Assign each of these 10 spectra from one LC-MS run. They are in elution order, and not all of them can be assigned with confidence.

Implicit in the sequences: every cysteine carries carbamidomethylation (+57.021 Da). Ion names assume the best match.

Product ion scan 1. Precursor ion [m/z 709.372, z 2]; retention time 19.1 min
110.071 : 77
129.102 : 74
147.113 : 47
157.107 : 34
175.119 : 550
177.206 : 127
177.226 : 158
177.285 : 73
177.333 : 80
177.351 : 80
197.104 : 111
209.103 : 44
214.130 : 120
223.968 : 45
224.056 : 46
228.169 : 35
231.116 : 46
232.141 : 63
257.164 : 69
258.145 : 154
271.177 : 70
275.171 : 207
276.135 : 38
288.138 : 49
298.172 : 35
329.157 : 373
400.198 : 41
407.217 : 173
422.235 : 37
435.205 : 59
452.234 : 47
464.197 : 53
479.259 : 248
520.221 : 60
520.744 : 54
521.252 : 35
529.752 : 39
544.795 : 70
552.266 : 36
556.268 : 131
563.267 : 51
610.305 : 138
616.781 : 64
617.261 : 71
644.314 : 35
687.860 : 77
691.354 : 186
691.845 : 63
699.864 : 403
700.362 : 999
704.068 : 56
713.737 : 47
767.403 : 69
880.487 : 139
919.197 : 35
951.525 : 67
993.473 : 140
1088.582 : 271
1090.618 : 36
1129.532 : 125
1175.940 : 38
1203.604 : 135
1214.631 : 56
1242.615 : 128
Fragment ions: none
Best match: unassigned

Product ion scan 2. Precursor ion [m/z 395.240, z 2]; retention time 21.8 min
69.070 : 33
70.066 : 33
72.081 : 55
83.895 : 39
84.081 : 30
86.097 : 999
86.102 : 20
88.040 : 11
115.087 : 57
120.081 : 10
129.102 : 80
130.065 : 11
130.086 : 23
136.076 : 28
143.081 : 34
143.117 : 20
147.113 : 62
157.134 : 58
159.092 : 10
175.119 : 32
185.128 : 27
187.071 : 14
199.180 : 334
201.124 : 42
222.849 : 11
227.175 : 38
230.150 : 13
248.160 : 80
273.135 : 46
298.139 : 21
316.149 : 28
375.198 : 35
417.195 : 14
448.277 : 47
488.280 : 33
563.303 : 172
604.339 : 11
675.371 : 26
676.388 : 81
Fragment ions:
86.097	immonium L/I
199.180	a2
563.303	y5
676.388	y6
129.102	y1-18
248.160	y2
147.113	y1
72.081	immonium V
448.277	y4
201.124	internal TV
227.175	b2
84.081	immonium K-17
316.149	internal DTV
130.086	y1-17
298.139	internal DTV-18
417.195	internal DTVT
230.150	y2-18
88.040	immonium D
Best match: LLDTVTK
Chance of being right: 80%
Lower-ranked matches: none found

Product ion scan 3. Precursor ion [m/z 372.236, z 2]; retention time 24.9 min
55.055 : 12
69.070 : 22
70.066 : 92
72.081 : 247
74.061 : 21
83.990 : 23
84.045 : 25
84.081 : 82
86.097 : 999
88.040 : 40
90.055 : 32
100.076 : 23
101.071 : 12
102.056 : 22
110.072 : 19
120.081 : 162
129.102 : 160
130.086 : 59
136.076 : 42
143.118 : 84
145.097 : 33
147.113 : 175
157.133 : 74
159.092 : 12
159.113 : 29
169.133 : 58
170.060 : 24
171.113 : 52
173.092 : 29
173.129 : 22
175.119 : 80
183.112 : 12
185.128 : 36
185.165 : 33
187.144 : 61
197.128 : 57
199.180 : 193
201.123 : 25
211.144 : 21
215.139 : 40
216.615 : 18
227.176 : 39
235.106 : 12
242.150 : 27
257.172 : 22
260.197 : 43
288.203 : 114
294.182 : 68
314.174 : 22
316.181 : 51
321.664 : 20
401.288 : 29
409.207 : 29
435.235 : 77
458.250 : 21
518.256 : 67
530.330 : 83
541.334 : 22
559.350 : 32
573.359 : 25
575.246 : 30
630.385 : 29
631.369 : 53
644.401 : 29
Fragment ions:
86.097	immonium L/I
72.081	immonium V
147.113	y1
129.102	y1-18
143.118	a2
84.081	immonium K-17
157.133	internal AI-28
130.086	y1-17
171.113	b2
260.197	y2
185.128	internal AI
644.401	y6
84.045	immonium E-18
573.359	y5
102.056	immonium E
Best match: VAIEALK
Chance of being right: 45%
Lower-ranked matches: LGLEAIK (10%)
More than one peptide fits the precursor and some of the fragments.

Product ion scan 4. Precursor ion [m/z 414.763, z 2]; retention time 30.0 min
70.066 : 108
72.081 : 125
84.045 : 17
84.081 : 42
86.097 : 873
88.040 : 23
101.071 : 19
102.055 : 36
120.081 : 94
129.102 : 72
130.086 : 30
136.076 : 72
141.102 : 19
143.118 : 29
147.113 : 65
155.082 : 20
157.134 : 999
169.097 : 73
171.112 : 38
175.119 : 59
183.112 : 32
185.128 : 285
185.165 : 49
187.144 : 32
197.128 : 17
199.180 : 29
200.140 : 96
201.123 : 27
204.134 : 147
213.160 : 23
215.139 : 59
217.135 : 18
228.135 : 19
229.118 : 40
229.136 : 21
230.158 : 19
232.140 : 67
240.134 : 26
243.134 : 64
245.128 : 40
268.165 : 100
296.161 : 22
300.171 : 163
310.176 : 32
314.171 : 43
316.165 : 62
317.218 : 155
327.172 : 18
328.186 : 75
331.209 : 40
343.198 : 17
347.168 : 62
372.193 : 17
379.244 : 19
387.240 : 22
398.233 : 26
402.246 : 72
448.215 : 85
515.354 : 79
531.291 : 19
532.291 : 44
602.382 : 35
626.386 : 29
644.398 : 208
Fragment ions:
157.134	a2
86.097	immonium L/I
185.128	b2
644.398	y6
317.218	y3
204.134	y2
72.081	immonium V
515.354	y5
328.186	internal EVV
129.102	y1-18
147.113	y1
243.134	internal IE
215.139	internal IE-28
185.165	internal VL-28
314.171	b3
84.081	immonium K-17
229.118	internal EV
171.112	internal LG
102.055	immonium E
310.176	internal EVV-18
130.086	y1-17
143.118	internal LG-28
626.386	y6-18
201.123	internal EV-28
213.160	internal VL
296.161	b3-18
379.244	y7^2+
84.045	immonium E-18
Best match: AIEVVLGK
Chance of being right: 85%
Lower-ranked matches: none found
Elemental formula: C38H69N9O11; Theoretical neutral mass: 827.5117 Da; Organism: Psylliodes chrysocephalus

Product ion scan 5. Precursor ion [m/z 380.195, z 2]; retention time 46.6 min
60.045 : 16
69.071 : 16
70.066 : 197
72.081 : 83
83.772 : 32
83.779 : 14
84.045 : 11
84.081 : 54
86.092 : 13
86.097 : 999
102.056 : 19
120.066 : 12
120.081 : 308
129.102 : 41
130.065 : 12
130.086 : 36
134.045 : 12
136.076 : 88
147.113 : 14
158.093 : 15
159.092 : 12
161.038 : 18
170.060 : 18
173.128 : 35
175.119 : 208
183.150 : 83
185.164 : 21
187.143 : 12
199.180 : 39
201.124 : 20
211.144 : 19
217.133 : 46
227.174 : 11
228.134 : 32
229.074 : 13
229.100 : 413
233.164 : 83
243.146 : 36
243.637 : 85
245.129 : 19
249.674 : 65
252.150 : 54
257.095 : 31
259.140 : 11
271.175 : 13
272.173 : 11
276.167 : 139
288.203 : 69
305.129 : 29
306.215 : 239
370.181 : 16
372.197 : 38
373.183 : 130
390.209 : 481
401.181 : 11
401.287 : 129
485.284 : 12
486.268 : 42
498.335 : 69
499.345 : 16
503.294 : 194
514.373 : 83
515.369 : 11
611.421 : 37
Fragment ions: none
Best match: no confident match

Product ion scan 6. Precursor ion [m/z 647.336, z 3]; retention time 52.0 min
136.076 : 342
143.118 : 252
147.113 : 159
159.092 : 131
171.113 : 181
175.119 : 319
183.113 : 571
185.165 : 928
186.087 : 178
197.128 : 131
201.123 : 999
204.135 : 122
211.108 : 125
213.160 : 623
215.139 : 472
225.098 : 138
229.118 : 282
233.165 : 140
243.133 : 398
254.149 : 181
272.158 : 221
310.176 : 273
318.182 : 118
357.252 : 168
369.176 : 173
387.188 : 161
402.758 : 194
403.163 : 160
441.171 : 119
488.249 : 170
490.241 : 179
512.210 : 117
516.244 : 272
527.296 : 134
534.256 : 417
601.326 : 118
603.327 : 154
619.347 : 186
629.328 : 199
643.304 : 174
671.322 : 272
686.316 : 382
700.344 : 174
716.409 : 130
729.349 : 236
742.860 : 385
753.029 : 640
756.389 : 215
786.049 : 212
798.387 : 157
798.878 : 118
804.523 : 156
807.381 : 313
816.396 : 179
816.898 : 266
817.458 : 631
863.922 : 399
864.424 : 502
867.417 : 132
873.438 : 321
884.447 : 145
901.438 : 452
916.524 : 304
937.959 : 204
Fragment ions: none
Best match: no confident match

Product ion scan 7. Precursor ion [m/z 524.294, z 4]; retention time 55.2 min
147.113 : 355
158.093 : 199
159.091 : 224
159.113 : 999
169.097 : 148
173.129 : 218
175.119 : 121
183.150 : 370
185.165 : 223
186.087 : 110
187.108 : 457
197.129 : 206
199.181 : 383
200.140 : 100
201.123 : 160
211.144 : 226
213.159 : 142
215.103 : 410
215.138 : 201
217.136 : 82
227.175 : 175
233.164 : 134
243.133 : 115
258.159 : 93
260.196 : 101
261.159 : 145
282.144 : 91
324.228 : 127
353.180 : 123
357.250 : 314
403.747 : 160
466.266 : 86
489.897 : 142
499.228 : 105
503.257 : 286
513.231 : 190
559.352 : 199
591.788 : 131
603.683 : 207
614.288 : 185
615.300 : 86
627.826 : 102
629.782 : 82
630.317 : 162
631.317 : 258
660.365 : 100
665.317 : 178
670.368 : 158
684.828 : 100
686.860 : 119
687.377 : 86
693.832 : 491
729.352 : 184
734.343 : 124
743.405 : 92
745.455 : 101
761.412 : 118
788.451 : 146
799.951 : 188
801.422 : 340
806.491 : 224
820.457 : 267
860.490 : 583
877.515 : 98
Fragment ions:
187.108	a2
215.103	b2
147.113	y1
357.250	y3
603.683	y16^3+
799.951	y14^2+
630.317	y11^2+
686.860	y12^2+
260.196	y2
743.405	y13^2+
Best match: VDAPILILHAEDDHVVPIK
Chance of being right: 90%
Lower-ranked matches: none found
Elemental formula: C96H156N24O28; Theoretical neutral mass: 2093.1521 Da; Organism: Psylliodes chrysocephalus

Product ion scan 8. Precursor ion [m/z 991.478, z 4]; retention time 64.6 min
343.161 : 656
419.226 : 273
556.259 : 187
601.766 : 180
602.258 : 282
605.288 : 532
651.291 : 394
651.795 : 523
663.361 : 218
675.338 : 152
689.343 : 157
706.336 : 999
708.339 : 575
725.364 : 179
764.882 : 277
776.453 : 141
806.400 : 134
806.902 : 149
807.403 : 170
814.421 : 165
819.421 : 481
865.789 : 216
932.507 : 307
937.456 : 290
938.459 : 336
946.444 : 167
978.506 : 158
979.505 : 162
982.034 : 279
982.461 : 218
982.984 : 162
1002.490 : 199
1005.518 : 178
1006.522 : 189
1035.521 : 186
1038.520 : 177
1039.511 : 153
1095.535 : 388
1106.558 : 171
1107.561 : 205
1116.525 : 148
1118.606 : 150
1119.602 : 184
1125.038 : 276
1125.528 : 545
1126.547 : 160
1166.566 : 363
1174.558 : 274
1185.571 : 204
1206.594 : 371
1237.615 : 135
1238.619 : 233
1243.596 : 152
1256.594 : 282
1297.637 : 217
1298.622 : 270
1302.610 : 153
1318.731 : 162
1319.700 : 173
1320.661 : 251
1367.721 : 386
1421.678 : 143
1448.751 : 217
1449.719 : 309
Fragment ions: none
Best match: unidentified

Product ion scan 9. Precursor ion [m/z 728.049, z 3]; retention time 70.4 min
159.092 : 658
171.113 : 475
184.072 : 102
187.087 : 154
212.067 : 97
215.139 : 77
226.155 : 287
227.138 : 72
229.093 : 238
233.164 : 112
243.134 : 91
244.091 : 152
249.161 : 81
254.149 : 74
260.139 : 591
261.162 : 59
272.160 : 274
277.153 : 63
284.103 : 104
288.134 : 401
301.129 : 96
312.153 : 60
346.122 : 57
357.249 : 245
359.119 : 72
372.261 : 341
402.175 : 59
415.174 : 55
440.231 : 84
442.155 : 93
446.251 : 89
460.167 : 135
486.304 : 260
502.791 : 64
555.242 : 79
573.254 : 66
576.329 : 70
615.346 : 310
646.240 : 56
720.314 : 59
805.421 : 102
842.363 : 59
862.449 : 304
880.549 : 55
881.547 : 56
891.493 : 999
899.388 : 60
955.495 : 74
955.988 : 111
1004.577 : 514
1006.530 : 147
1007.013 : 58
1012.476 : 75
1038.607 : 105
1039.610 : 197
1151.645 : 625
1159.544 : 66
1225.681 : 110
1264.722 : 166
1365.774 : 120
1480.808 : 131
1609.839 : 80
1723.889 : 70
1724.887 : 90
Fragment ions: none
Best match: no peptide assigned

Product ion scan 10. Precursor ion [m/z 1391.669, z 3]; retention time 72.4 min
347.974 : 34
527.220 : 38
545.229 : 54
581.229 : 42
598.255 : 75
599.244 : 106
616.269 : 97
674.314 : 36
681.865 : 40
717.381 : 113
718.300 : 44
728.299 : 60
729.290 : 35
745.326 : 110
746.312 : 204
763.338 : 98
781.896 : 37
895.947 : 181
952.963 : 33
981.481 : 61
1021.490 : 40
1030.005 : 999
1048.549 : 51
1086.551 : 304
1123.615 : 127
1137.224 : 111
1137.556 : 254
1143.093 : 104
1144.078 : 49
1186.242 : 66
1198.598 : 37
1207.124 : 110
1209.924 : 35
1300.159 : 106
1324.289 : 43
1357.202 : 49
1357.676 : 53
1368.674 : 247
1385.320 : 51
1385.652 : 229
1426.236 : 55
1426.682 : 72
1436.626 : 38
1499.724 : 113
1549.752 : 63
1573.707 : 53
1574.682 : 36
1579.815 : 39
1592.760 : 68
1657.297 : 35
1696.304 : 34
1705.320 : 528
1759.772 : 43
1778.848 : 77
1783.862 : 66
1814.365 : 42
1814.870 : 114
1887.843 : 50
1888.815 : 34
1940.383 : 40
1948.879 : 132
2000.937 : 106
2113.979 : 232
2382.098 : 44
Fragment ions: none
Best match: unassigned

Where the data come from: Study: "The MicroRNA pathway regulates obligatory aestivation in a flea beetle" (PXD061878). The sample under study is from Psylliodes chrysocephalus. The sample: material: whole body, adult females (pool of 4). The peptides result from digestion with trypsin. Note that the data were acquired on Q Exactive with HCD fragmentation.